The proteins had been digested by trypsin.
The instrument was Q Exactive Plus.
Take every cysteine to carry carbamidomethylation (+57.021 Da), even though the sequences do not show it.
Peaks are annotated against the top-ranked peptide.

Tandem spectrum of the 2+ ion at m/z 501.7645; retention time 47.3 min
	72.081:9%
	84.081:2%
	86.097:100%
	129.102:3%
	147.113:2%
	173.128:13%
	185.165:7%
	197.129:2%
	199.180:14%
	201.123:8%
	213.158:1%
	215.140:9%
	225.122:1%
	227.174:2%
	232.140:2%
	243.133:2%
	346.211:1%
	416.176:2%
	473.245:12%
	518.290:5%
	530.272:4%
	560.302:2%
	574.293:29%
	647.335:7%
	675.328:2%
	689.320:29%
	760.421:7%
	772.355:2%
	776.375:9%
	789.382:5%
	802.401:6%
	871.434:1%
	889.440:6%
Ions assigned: y4 (473.245), y5 +T (574.293), y6 +N[Deamidated] (689.320), y7 +I (802.401), y8 +S (889.440), b2 +LS (201.123), a2 (173.128), imm(L/I) (86.097)
Rank 1: LSIN[Deamidated]TPNSR [secure]
Modified residues: deamidation on N4
Formula: C41H71N13O16
Calculated mass: 1001.5142 Da
Precursor mass error: +0.3 ppm
Backbone bonds with an ion: 5 of 8
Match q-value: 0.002
Measured neutral mass: 1001.514 Da
Order taken from the database: P6-R9